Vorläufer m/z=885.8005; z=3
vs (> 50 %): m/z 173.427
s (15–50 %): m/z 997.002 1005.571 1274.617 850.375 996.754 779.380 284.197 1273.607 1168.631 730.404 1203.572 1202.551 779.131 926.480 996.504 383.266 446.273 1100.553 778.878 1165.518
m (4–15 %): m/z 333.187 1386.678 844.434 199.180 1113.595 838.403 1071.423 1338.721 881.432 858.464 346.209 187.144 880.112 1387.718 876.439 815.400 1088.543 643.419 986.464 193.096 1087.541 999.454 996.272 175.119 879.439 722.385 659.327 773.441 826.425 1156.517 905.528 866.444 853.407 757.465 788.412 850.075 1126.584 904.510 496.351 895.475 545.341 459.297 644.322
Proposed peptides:
1. ADDKTVTLKTEDGIYTFNALIAQK: 0.90
Chemical formula: C118H191N29O40
Theoretical neutral mass: 2654.3803 Da
Mass error: -0.2 ppm
From protein: PBP1b-binding outer membrane lipoprotein LpoB (ABID13_001749, A0ABV2FVR7)
Position in protein: 146-169
Neutral mass: 2654.380 Da
Order not fixed by the main ion series: A1-K4, T5-L8, K9-D12, G13-I14, A19-L20, A22-K24
Fragment ions: 346.209 [y3]; 459.297 [y4]; 643.419 [y6]; 659.327 [b12(2+)]; 757.465 [y7]; 826.425 [b8-H2O]; 844.434 [b8]; 876.439 [b16(2+)]; 880.112 [precursor-NH3(3+)]; 904.510 [y8]; 1005.571 [y9]; 1113.595 [y20(2+)]; 1168.631 [y10]; 1338.721 [y12]

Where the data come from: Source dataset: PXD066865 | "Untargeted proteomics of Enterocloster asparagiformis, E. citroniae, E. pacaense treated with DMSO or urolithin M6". Sample details: material: cell lysate; treatment: vehicle (DMSO); time: 4 h. Cleaved with trypsin. The experiment used Orbitrap Fusion as its mass spectrometer.